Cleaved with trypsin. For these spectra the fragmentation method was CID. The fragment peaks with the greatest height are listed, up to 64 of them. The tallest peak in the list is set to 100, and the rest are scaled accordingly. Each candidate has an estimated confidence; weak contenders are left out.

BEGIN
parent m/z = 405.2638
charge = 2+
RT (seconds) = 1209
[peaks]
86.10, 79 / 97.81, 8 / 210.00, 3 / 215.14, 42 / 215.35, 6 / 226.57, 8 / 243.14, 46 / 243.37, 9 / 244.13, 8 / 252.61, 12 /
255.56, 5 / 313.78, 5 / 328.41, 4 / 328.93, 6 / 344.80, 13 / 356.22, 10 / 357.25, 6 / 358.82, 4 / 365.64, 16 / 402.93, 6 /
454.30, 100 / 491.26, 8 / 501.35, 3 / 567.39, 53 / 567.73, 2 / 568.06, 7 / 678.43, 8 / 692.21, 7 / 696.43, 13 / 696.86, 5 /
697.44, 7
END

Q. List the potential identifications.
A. IEIPPLK
Confidence: fairly confident
Alternatives: none

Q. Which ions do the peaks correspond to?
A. y_3 at 357.25, y_4 at 454.30, y_5 at 567.39, y_6 at 696.43, b_2 at 243.14, b_3 at 356.22, y_6-H2O at 678.43, a_2 at 215.14, imm(L/I) at 86.10

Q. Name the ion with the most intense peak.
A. What appears at m/z 454.30 is y_4, namely the last 4 residues (PPLK), charge 1+.